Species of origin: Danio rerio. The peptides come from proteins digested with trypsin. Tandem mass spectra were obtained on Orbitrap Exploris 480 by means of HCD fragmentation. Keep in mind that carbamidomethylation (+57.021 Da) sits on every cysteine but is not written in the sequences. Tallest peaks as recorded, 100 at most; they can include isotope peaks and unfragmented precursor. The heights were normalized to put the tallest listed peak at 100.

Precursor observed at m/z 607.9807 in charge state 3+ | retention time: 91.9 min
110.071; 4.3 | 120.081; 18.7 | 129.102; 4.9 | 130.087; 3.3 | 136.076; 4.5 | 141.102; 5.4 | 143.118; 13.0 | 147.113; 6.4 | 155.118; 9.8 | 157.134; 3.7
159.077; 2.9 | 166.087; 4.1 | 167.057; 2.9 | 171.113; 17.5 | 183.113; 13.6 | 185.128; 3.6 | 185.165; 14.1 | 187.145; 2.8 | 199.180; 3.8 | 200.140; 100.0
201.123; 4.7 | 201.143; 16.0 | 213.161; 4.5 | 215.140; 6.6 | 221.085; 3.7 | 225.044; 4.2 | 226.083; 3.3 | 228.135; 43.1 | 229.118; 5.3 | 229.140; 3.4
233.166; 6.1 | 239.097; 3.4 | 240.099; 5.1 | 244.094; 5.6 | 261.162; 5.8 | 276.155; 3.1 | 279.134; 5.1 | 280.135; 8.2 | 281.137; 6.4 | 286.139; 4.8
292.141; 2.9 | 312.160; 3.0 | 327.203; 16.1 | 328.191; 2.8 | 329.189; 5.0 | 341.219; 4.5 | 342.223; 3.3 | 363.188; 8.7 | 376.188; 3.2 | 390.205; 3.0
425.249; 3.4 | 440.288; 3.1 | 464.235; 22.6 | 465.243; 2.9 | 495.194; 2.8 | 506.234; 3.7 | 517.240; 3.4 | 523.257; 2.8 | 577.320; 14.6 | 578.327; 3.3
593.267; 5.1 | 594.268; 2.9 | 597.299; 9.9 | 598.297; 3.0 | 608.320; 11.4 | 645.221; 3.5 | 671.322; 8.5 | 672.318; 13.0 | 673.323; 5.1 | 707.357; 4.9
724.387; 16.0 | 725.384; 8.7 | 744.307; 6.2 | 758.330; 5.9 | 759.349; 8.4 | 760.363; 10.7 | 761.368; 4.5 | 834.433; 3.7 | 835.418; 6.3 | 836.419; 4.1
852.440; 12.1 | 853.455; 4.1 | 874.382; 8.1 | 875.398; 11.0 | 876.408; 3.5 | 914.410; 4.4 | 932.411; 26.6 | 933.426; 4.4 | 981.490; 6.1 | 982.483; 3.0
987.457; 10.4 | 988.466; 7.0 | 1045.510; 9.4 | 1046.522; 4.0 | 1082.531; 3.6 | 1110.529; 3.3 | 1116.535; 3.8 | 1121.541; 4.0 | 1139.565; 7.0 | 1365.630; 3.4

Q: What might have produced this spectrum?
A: NIVINEGTEQFITSEK (99%)

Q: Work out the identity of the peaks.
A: 147.113 is y1, 276.155 is y2, 363.188 is y3, 464.235 is y4, 577.320 is y5, 724.387 is y6, 852.440 is y7, 981.490 is y8, 1082.531 is y9, 1139.565 is y10, 228.135 is b2, 327.203 is b3, 440.288 is b4, 129.102 is y1-H2O, 130.087 is y1-NH3, 707.357 is y6-NH3, 834.433 is y7-H2O, 835.418 is y7-NH3, 1121.541 is y10-H2O, 1365.630 is y12-NH3, 200.140 is a2, 159.077 is GT internal, 185.165 is IV-CO internal, 187.145 is IT-CO internal, 213.161 is IV internal, 215.140 is IT internal, 226.083 is NE-H2O internal, 233.166 is FI-CO internal, 244.094 is NE internal, 261.162 is FI internal, 120.081 is immonium F, 201.143 is a2 isotope, 229.140 is b2 isotope, 578.327 is y5 isotope, 725.384 is y6 isotope, 836.419 is y7-NH3 isotope

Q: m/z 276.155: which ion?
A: The identity of the m/z 276.155 peak is y2: the last 2 residues (EK), charge 1+.